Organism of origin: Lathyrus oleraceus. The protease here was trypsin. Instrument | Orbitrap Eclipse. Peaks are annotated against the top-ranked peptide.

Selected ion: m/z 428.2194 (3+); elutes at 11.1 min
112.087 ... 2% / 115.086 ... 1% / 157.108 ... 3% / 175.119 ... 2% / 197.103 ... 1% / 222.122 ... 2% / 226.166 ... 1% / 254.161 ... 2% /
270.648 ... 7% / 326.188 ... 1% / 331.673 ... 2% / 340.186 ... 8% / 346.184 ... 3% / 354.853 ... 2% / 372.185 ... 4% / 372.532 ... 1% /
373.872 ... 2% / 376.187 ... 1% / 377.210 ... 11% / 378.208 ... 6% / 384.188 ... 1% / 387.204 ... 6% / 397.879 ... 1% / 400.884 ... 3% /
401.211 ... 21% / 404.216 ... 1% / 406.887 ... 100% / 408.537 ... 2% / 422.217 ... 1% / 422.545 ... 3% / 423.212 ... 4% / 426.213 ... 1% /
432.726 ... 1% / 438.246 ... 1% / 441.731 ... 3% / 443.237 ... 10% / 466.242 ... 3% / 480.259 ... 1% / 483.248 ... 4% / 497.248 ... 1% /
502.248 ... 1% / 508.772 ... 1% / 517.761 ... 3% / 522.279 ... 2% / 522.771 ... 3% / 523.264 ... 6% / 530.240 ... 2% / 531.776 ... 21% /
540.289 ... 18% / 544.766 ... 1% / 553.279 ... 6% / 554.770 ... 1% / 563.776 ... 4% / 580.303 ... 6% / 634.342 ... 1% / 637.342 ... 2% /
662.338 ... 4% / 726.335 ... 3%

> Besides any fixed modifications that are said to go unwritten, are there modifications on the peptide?
Yes. Mods: oxidation on M3.

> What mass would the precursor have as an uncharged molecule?
1281.636 Da, i.e. (m/z − 1.00728) × 3.

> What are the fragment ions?
y1+ +R (175.119); y4+ +GGG (346.184); y5+ +P (443.237); y5++ (222.122); y6+ +P (540.289); y6++ (270.648); y8++ +GR (377.210); y9++ +E (441.731); y11++ +PM(ox) (563.776); y11+++ (376.187); b2+ +RP (254.161); b4+ +M(ox)E (530.240); b6++ +GR (372.185); b11++ (554.770); y1-H2O+ (157.108); y5-NH3+ (426.213); y6-NH3+ (523.264); y7-NH3++ (340.186); y9-H2O++ (432.726); y11-CH4SO++ (531.776); b4-CH4SO+ (466.242); b6-NH3+ (726.335); a2+ (226.166); a4+ (502.248); precursor-CH4SO+++ (406.887); precursor-H2O+++ (422.217); precursor-NH3+++ (422.545); R-NH3 immonium (112.087)

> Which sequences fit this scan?
RPM(ox)EGRPPGGGR
ID confidence: 0.99